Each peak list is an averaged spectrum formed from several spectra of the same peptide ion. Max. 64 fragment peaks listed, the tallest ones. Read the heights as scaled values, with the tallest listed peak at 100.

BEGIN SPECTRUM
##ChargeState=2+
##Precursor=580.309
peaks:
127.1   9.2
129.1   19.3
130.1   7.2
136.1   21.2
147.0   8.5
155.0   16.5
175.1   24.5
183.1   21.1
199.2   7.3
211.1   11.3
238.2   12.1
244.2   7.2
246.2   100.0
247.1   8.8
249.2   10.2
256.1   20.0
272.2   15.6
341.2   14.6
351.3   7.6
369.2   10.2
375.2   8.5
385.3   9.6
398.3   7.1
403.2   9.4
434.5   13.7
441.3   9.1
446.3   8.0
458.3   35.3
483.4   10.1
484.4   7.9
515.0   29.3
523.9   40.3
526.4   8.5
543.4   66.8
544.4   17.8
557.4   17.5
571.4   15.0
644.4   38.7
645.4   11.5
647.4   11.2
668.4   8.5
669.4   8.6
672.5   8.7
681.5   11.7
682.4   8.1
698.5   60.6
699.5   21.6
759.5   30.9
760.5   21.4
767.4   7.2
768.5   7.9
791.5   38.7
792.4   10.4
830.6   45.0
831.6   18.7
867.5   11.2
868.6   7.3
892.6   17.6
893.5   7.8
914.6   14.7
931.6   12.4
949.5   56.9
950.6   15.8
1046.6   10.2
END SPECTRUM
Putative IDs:
1. LPGTFSVPDAR, probability 99%
Modified residues: none | Chemical formula: C52H82N14O16 | Monoisotopic mass: 1158.6033 Da | Bond coverage: 9 of 10 | Order not fixed by the main ion series: P8-D9
Fragment matches: {"y1+": 175.1, "y2+": 246.2, "y4+": 458.3, "y5+": 557.4, "y6+": 644.4, "y7+": 791.5, "y8+": 892.6, "y9+": 949.5, "y10+": 1046.6, "y10++": 523.9, "b2+": 211.1, "b4+": 369.2, "b9+": 914.6, "y4-NH3+": 441.3, "y9-H2O+": 931.6, "b4-H2O+": 351.3, "a2+": 183.1, "a4+": 341.2, "parent-H2O++": 571.4, "y6+ isotope": 645.4, "y7+ isotope": 792.4, "y8+ isotope": 893.5, "y9+ isotope": 950.6}

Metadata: The sample derives from Zea mays. Fragmentation by HCD. The fragment scans are low resolution (about ±0.5 m/z).